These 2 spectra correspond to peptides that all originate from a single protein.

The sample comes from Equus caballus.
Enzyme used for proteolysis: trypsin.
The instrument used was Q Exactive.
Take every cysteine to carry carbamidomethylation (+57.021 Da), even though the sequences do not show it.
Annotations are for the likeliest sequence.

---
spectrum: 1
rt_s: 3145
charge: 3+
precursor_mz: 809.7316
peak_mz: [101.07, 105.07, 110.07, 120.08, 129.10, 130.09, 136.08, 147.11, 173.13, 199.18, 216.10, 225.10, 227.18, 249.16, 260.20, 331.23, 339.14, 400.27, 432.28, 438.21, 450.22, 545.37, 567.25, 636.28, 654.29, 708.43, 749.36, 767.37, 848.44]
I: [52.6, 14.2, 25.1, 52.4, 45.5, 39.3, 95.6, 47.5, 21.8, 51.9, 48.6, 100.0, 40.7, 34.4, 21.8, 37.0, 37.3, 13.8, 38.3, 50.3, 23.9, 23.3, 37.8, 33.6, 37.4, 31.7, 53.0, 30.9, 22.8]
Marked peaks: 147.11 is y1 +K, 260.20 is y2 +L, 331.23 is y3 +A, 432.28 is y4 +T, 545.37 is y5 +I, 708.43 is y6 +Y, 225.10 is b2 +SH, 339.14 is b3 +N, 438.21 is b4 +V, 567.25 is b5 +E, 654.29 is b6 +S, 767.37 is b7 +I, 129.10 is y1-H2O, 130.09 is y1-NH3, 636.28 is b6-H2O, 749.36 is b7-H2O, 216.10 is internal-SQ, 101.07 is immonium Q, 110.07 is immonium H, 120.08 is immonium F, 136.08 is immonium Y
Plausible peptides:
1) SHNVESISQSSSSNFQYITALK, probability 99%

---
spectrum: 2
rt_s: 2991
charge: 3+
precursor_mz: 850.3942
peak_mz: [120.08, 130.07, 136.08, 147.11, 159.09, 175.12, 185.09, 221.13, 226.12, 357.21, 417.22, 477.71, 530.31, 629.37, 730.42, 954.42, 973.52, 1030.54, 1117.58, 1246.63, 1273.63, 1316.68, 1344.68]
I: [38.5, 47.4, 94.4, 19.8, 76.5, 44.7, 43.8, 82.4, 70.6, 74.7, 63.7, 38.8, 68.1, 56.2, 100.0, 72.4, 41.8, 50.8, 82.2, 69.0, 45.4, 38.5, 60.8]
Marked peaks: 175.12 is y1 +R, 530.31 is y4 +IQN, 629.37 is y5 +V, 730.42 is y6 +T, 973.52 is y8 +GW, 1030.54 is y9 +G, 1117.58 is y10 +S, 1246.63 is y11 +E, 417.22 is b3 +PYR, 954.42 is b7, 477.71 is b7(2+), 136.08 is immonium Y, 159.09 is immonium W
Plausible peptides:
1) PYRVYCDM[Oxidation]TTESGGWTVIQNR, probability 99%

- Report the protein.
  Fibrinogen beta chain (FGB, F6PH38).

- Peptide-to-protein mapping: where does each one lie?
  SHNVESISQSSSSNFQYITALK (135-156), PYRVYCDMTTESGGWTVIQNR (269-289).

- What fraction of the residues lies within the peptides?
  43 of 495 residues; coverage 9%.